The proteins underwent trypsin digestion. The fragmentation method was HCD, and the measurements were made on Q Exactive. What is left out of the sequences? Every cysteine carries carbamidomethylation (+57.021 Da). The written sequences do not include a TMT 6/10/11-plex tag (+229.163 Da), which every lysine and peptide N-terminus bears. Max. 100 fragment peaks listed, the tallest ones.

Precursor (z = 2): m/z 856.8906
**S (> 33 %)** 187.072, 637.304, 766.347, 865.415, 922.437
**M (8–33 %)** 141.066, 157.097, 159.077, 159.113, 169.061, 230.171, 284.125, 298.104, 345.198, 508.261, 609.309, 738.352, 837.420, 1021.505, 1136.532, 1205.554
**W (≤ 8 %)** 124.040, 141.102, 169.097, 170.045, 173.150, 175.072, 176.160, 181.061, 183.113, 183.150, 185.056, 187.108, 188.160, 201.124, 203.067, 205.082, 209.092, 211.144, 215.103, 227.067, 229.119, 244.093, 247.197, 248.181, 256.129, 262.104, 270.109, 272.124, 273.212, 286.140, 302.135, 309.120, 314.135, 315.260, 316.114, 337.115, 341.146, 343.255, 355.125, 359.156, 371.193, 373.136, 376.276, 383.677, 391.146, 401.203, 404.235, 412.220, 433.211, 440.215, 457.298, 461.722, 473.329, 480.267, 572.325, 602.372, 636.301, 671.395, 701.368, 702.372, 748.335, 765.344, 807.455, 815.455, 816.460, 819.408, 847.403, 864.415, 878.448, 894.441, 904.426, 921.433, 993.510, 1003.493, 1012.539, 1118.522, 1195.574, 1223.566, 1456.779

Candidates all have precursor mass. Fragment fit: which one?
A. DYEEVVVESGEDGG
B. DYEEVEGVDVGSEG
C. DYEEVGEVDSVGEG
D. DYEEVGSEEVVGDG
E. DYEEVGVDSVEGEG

Best fit: E
The b and y ions that match come to 5 for A, 6 for B, 8 for C, 6 for D and 12 for E.

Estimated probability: 99%
Fragment ions: internal VG = 157.097, internal SV-CO = 159.113, internal SV-H2O = 169.097, internal DS-CO = 175.072, internal DS-H2O = 185.056, y2-H2O = 187.072, internal SV = 187.108, internal EV-CO = 201.124, internal DS = 203.067, y2 = 205.082, internal VD = 215.103, internal EV = 229.119, intact tag = 230.171, y3-H2O = 244.093, y3 = 262.104, internal GVD = 272.124, internal VDS-H2O = 284.125, internal EVG = 286.140, internal EGE-H2O = 298.104, internal VDS = 302.135, internal EGE = 316.114, b1 = 345.198, internal GVDS = 359.156, internal VGVD = 371.193, y4-H2O = 373.136, y4 = 391.146, internal VDSV = 401.203, a2 = 480.267, b2 = 508.261, a3 = 609.309, b3 = 637.304, a4 = 738.352, b4-H2O = 748.335, b4 = 766.347, a5 = 837.420, b5-H2O = 847.403, b5 = 865.415, a6 = 894.441, b6-H2O = 904.426, b6 = 922.437, a7 = 993.510, b7-H2O = 1003.493, b7 = 1021.505, b8-H2O = 1118.522, b8 = 1136.532, a9 = 1195.574, b9-H2O = 1205.554, b9 = 1223.566